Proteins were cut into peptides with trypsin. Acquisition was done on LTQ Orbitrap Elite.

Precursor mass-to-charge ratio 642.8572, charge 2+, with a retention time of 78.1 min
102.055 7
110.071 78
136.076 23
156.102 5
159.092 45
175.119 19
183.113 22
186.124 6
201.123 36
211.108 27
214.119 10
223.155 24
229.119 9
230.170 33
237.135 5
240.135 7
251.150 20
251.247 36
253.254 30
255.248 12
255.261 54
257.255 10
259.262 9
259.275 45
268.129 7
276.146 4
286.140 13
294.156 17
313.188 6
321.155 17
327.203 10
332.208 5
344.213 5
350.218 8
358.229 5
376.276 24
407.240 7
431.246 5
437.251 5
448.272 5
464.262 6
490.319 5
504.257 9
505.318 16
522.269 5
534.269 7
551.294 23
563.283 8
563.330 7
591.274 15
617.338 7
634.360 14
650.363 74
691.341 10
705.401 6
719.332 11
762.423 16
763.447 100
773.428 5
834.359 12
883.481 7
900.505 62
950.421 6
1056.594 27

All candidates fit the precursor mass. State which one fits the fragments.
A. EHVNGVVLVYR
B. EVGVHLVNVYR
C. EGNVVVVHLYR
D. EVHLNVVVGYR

(B)

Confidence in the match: near certain
Assignments:
102.055  a1
110.071  H immonium
136.076  Y immonium
175.119  y1
186.124  internal-VN-CO
201.123  a2
211.108  b2-H2O
214.119  internal-VN
223.155  internal-HL-CO
229.119  b2
237.135  internal-VH
251.150  internal-HL
268.129  b3-H2O
286.140  b3
294.156  internal-GVH
313.188  internal-VNV
321.155  y2-NH3
327.203  internal-LVN
350.218  internal-VHL
407.240  internal-GVHL
437.251  y3
464.262  internal-HLVN
504.257  b5-H2O
522.269  b5
534.269  y4-NH3
551.294  y4
617.338  b6-H2O
650.363  y5
763.447  y6
883.481  y7-NH3
900.505  y7
1056.594  y9